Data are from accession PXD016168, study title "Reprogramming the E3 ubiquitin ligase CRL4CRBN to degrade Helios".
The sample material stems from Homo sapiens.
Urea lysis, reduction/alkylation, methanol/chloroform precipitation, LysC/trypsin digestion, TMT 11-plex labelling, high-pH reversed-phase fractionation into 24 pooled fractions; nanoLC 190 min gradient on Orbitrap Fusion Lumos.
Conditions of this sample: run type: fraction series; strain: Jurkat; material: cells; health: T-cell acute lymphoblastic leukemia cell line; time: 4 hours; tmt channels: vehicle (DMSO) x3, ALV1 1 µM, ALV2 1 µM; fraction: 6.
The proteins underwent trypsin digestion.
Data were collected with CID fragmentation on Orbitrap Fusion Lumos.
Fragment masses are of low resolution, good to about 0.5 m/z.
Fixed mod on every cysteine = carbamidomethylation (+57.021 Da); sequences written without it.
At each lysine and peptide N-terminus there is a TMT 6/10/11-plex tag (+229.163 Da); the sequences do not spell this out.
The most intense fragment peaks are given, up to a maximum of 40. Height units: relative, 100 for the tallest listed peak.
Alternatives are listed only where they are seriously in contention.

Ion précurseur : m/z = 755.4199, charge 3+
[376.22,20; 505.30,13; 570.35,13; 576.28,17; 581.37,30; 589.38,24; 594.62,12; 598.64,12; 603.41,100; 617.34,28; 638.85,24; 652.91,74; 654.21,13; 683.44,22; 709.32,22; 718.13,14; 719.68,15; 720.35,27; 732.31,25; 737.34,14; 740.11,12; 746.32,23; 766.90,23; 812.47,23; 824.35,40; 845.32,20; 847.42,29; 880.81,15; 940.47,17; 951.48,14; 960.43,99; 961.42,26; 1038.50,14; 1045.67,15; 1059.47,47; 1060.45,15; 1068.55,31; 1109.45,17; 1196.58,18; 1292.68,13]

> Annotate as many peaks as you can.
617.34: y5, 732.31: y6 +D, 847.42: y7 +D, 960.43: y8 +I, 1059.47: y9 +V, 1196.58: y10 +H, 570.35: b3 +LQV, 683.44: b4 +L, 812.47: b5 +E, 940.47: b6 +Q, 1068.55: b7 +Q, 603.41: b8++ +H, 652.91: b9++ +V, 709.32: b10++ +I, 766.90: b11++ +D, 824.35: b12++ +D, 880.81: b13++ +L, 1045.67: b16++ +SLE, 598.64: y10++ or y15+++, 1060.45: y9 13C

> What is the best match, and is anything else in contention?
LQVLEQQHVIDDLSLER
Probability correct: 99%

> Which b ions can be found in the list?
b3, b4, b5, b6, b7, b8, b9, b10, b11, b12, b13 and b16.

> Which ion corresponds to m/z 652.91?
m/z 652.91 is assigned as b9++, that is, the first 9 residues (LQVLEQQHV), charge 2+.

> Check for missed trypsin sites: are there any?
No site was missed.